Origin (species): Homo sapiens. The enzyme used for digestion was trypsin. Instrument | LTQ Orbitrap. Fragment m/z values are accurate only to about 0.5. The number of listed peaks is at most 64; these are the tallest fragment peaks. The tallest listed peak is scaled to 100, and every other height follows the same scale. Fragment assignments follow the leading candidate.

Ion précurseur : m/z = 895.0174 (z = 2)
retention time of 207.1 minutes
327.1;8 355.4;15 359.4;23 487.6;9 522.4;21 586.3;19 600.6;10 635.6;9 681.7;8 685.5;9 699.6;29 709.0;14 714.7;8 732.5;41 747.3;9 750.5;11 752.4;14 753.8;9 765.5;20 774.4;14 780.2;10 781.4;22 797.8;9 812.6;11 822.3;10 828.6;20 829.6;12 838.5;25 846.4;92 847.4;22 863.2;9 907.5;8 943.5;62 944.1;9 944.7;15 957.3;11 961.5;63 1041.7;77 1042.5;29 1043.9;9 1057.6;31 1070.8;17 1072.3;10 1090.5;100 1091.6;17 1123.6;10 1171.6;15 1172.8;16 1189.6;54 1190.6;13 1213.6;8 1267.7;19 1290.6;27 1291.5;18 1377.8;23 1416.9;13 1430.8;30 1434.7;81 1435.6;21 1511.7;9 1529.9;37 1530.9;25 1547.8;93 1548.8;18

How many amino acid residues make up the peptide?
It has 16 residues.

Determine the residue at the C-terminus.
Lysine (K)

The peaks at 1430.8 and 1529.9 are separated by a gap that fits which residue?
The match is valine (V): gap 99.1, residue mass 99.1.

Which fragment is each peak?
y3 (359.4) | y4 (522.4) | y5 (635.6) | y6 (732.5) | y7 (846.4) | y8 (961.5) | y9 (1090.5) | y10 (1189.6) | y11 (1290.6) | y12 (1377.8) | y13 (1434.7) | y14 (1547.8) | y14^2 (774.4) | y15^2 (838.5) | b3 (355.4) | b6 (600.6) | b7 (699.6) | b9 (943.5) | b10 (1057.6) | b12 (1267.7) | b13 (1430.8) | b14 (1529.9) | y10-H2O (1171.6) | y13-H2O (1416.9) | b14-H2O (1511.7) | b14^2 or y14-H2O^2 (765.5) | b8 or y7-H2O (828.6) | y7 iso1 (847.4) | y9 iso1 (1091.6) | y10 iso1 (1190.6) | y11 iso1 (1291.5) | y13 iso1 (1435.6) | b14 iso1 (1530.9) | y14 iso1 (1548.8)

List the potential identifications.
IKIGSTVEDNPLYVLK - confident, 99%

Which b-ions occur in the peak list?
b3, b6, b7, b9, b10, b12, b13 and b14.

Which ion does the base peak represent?
Assignment for m/z 1090.5: y9, i.e. the last 9 residues (EDNPLYVLK), charge 1+.

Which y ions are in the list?
y3, y4, y5, y6, y7, y8, y9, y10, y11, y12, y13, y14 and y15.